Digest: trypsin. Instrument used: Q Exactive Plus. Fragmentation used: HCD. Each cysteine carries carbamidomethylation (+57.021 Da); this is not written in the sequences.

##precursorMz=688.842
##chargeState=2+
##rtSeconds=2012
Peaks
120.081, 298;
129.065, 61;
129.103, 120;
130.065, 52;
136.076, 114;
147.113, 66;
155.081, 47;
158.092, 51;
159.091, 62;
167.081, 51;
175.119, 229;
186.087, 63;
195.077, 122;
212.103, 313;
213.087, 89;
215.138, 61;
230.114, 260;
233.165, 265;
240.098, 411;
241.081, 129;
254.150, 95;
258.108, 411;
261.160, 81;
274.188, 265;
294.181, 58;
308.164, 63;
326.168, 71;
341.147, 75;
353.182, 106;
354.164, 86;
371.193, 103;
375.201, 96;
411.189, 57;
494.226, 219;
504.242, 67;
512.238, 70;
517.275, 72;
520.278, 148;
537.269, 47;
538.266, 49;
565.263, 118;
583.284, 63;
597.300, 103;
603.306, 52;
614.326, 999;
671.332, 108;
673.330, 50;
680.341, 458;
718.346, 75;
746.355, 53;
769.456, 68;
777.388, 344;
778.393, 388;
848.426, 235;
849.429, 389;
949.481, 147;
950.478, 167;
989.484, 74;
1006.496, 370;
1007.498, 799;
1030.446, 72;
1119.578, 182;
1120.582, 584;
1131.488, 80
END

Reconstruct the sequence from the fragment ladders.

Taking the precursor at m/z 688.842 with its charge of 2+, we get a neutral mass of 1375.669 Da.

Here is the y series, read from the C-terminus and starting from water plus a proton (19.018):
y1 175.119: +156.101 = R
y2 274.188: +99.069 = V
y ion 517.275: +243.087 = possibly D + Q, or E + N, or G + W (order not shown)
y ion 614.326: +97.051 = P
y ion 777.388: +163.062 = Y
y ion 848.426: +71.038 = A
y ion 949.481: +101.055 = T
y ion 1006.496: +57.015 = G
y ion 1119.578: +113.082 = L/I
Delta (MH+ - last y): 257.10 = possibly A + W, or C(+57.02) + P, or E + Q (order not shown)

From the N-terminus, the b series, with one proton (1.007) as its origin:
b2 258.108: +257.101 = possibly A + W, or C(+57.02) + P, or E + Q (order not shown)
b3 371.193: +113.085 = L/I

That gives (257.101 Da)LGTAYP(243.087 Da)VR; these steps do not settle the rest. L is written for L/I.

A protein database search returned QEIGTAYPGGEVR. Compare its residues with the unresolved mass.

- QE: calculated 257.101, observed 257.101
- GGE: calculated 243.086, observed 243.087
The whole peptide comes to 1375.673 Da, against 1375.669 measured.

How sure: 0.99
Interpreted peaks: y(6) at 614.326; b(2)-H2O at 240.098; b(2) at 258.108; y(10) at 1006.496; y(7) at 777.388; internal PGG at 212.103; y(2) at 274.188; a(2) at 230.114; y(8) at 848.426; y(1) at 175.119; y(11) at 1119.578; y(9) iso1 at 950.478; y(9) at 949.481; b(2)-NH3 at 241.081; Y immonium at 136.076; b(3)-H2O at 353.182; b(3) at 371.193; y(6)-NH3 at 597.300; b(3)-NH3 at 354.164; internal PGGE at 341.147; y(5) at 517.275; b(5)-NH3 at 512.238; b(4)-NH3 at 411.189; y(1)-NH3 at 158.092; internal PG at 155.081